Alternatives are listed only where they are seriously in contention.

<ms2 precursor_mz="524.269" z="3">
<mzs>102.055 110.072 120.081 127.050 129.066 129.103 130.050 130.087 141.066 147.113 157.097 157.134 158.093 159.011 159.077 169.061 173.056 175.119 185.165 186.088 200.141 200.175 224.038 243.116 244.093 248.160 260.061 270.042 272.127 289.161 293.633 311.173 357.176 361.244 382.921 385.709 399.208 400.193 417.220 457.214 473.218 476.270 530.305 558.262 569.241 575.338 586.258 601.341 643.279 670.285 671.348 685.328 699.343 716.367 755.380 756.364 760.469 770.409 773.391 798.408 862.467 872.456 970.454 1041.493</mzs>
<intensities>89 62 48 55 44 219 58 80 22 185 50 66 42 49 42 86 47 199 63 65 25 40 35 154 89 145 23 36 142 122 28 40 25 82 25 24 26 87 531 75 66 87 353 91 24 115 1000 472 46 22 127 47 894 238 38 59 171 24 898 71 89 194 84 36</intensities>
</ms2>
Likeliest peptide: GRNEEIVGDAIQNR
Confidence in the match: firm
PTMs: none; Elemental formula: C63H107N23O24; Theoretical neutral mass: 1569.7859 Da; Share of listed intensity explained: 72%; Protein match: Uncharacterized oxidoreductase YqkF (yqkF, P54569); Measured neutral mass: 1569.785 Da; Residues whose order the peaks leave open: G1-E4
Assignments:
586.258	b5
773.391	y7
699.343	b6
417.220	y3
601.341	y5
530.305	y4
716.367	y6
129.103	int. VG-CO
175.119	y1
872.456	y8
671.348	a6
289.161	y2
558.262	a5
244.093	int. NE
102.055	Imm-E
400.193	y3-NH3
970.454	b9
457.214	b4
798.408	b7
756.364	y7-NH3
157.097	int. VG
173.056	int. GD
158.093	y1-NH3
755.380	y7-H2O
1041.493	b10
293.633	b5++
399.208	y3-H2O
357.176	int. GDAI

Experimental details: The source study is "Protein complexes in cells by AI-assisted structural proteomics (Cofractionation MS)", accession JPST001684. Biological source: Bacillus subtilis subsp. subtilis str. 168. Sample conditions: strain: 168. Protein digestion was performed with trypsin. Measurements were performed with Q Exactive as the instrument.